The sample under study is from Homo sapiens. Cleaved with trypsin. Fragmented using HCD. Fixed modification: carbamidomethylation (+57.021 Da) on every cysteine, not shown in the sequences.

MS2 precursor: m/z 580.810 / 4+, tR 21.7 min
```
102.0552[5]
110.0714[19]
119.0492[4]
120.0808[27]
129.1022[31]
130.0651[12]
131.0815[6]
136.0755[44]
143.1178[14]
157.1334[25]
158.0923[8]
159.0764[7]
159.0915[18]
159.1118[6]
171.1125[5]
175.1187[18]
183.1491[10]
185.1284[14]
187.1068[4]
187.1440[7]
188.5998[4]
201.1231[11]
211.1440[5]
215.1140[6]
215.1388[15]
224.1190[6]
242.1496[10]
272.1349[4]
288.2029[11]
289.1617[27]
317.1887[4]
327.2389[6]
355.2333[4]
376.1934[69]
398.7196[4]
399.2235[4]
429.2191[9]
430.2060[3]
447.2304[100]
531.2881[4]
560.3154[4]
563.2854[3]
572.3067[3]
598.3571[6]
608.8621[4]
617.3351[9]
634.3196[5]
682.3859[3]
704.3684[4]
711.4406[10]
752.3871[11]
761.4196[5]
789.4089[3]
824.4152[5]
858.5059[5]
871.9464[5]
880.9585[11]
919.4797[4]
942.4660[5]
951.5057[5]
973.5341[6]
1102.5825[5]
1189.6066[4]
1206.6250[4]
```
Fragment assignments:
175.12  y1
289.16  y3
376.19  y4
188.60  y4(2+)
447.23  y5
224.12  y5(2+)
560.32  y6
617.34  y7
704.37  y8
185.13  b2
242.15  b3
355.23  b4
598.36  b6
711.44  b7
858.51  b8
973.53  b9
1102.58  b10
1189.61  b11
752.39  b14(2+)
880.96  b17(2+)
158.09  y1-17
215.11  y2-17
272.13  y3-17
429.22  y5-18
430.21  y5-17
871.95  b17-18(2+)
157.13  a2
327.24  a4
131.08  internal AS-28
143.12  internal LG-28
159.08  internal AS
171.11  internal LG
201.12  internal LS
102.06  imm. E
120.08  imm. F
Proposed peptide: ALGLKDIFDESKADLSGIASGGR (99%)
Elemental formula: C100H166N28O35
Calculated mass: 2319.2070 Da
Matched intensity: 65%
Bonds covered: 17 of 22
Protein match: Serpin B7 (SERPINB7, O75635)
Residues: 293-315
Organism: Homo sapiens
Observed mass: 2319.211 Da